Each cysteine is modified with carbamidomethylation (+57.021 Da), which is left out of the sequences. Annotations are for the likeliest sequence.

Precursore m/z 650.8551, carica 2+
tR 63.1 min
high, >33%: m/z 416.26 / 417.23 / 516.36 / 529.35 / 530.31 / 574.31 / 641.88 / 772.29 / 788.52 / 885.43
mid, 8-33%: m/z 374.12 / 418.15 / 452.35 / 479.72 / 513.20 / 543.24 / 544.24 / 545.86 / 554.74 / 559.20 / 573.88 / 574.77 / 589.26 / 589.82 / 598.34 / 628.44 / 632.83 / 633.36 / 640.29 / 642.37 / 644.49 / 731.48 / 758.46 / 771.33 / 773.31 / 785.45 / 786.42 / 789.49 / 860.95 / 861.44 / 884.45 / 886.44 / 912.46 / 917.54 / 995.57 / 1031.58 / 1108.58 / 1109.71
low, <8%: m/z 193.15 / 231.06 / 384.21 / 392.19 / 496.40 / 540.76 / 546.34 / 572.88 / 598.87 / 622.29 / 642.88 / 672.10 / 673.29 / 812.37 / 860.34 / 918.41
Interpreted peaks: y8 788.52, y5 516.36, precursor-H2O^2+ 641.88, b8 785.45, b11 1108.58, b11 13C 1109.71, b12^2+ 598.34, b10 995.57, b7-NH3 640.29, y8 13C 789.49, b8 13C 786.42, y10 1031.58, y7 731.48, b5 513.20, y9 917.54, y6 644.49, b4 384.21, y2 193.15, y11^2+ 572.88, b5-NH3 496.40, y9 13C 918.41
Best candidate: VGLNEGSKPLLSS (confident)
Formula: C56H97N15O20
Monoisotopic mass: 1299.7034 Da
Mass error: -6.0 ppm
Matched intensity: 28%
Cleavages seen: 10 of 12
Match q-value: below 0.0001
Protein match: Glycoside hydrolase family 2 catalytic domain-containing protein (AB1Y20_004957, A0AB34J2T1)
Location: 600-612
Taxon: Prymnesium parvum

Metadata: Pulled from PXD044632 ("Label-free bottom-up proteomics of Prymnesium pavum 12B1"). Material from Prymnesium parvum was analysed. Conditions of this sample: strain: 12B1; material: lyophilized cell pellet; extract: tryptic peptides (urea/SDS lysate). The proteins had been digested by trypsin. Fragmentation was carried out by CID, with Orbitrap Fusion as the instrument. Fragments were measured at unit resolution, so match them within 0.5 m/z.